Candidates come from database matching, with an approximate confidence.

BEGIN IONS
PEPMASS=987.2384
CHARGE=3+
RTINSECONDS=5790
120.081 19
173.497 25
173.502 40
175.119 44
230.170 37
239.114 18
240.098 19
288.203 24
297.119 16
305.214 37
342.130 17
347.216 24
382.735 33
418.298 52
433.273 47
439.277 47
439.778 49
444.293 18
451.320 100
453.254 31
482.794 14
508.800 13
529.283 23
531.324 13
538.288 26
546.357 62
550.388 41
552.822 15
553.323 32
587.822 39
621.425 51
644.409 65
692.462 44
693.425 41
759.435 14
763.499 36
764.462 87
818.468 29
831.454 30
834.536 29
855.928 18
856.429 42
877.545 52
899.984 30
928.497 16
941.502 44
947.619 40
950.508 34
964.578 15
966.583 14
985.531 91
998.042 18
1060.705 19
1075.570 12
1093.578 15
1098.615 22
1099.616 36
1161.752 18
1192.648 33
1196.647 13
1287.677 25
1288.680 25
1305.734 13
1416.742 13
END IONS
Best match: (+304.21)-IQSGQSSTVIENIHTIIAAAAVK(+304.21) (99%)
Mods: a TMTpro tag on the N-terminus and a TMTpro tag on K23
Formula: C118[13C]14H225N31[15N]4O40
Precursor error: -2.2 ppm
Intensity explained: 37%
From protein: ubiquitinyl hydrolase 1 (Usp24, A0A8I6A2B7)
Location: 478-500
Protein's organism: Rattus norvegicus
Stretches of unproven order: S3-Q5, S6-T8, E11-H14
Ion assignments: y1 (451.320) | b2 (546.357) | b1 (418.298) | y3 (621.425) | b15-H2O 2+ (941.502) | y4 (692.462) | y2 (550.388) | y7 (947.619) | intact tag (305.214) | y5 (763.499) | b15 2+ (950.508) | b9 (1192.648) | b14 2+ (899.984) | b5 (818.468) | y6 (834.536) | y8 (1060.705) | y9 (1161.752) | b16-H2O 2+ (998.042) | b8 (1093.578) | b10 (1305.734) | b8-H2O (1075.570)

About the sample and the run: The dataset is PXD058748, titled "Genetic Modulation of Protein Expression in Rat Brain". Species: Rattus norvegicus. Conditions of this sample: material: whole brain. The protease used was trypsin. For these measurements the instrument was Orbitrap Fusion and fragmentation was done by HCD.